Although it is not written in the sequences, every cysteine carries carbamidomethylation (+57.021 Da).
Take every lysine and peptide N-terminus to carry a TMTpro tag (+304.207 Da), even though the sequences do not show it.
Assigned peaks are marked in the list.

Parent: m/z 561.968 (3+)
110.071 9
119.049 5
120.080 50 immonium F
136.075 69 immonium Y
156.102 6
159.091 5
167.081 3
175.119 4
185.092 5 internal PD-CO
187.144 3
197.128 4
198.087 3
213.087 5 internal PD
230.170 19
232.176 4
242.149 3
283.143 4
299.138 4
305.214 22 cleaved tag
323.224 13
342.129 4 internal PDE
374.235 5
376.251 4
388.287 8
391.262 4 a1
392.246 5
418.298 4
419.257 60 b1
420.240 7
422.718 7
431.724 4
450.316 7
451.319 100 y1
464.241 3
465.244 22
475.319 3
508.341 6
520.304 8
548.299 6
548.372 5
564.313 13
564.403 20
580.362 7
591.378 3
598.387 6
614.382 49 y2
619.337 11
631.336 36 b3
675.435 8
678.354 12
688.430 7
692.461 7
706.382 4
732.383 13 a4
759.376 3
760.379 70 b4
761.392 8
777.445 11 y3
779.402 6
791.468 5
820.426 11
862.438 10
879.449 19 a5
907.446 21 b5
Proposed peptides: {"NPDEFYYK": 0.99}
Molecular formula: C67[13C]14H116N12[15N]4O22 | Calculated mass: 1682.8801 Da | Intensity explained: 62% | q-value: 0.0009 | Precursor neutral mass: 1682.882 Da

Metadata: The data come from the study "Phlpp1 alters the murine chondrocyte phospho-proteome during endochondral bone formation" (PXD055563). Species: Mus musculus. Experimental condition: material: chondrocytes; extract: total protein (unenriched); fraction: 01. The proteins were cleaved with trypsin. These spectra were measured on Orbitrap Fusion Lumos.